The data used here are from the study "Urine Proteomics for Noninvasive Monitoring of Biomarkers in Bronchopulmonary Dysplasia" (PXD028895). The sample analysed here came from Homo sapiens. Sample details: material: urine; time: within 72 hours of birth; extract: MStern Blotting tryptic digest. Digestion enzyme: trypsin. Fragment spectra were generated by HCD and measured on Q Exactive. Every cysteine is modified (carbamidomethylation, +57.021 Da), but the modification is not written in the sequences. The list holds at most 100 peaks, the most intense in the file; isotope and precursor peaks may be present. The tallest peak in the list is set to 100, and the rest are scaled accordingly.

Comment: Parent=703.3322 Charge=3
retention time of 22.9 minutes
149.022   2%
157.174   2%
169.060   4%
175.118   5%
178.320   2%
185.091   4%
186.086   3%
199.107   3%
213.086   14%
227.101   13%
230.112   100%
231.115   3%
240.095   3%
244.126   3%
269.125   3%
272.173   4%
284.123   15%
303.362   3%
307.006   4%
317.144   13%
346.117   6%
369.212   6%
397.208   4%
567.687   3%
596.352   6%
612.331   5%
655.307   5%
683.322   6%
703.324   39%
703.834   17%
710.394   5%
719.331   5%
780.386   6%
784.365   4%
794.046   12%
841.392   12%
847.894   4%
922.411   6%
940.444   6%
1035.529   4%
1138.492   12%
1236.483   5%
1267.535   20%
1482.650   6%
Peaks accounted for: 230.112 y2+ +PN, 317.144 y3+ +S, 186.086 b2+ +GQ, 346.117 b3+ +C, 780.386 b7+, 1138.492 b10+ +END, 1267.535 b11+ +E, 213.086 y2-NH3+, 169.060 b2-NH3+, 703.324 precursor+++, 185.091 SP internal, 199.107 PE-CO internal, 227.101 PE internal, 284.123 PEG internal, 397.208 PEGL internal, 231.115 y2+ isotope
Sequence: GQCIIHAENDEKPEGLSPN (probable)
Chemical formula: C87H138N26O33S
Monoisotopic mass: 2106.9640 Da
Error: +5.1 ppm
Share of listed intensity explained: 64%
Measured neutral mass: 2106.975 Da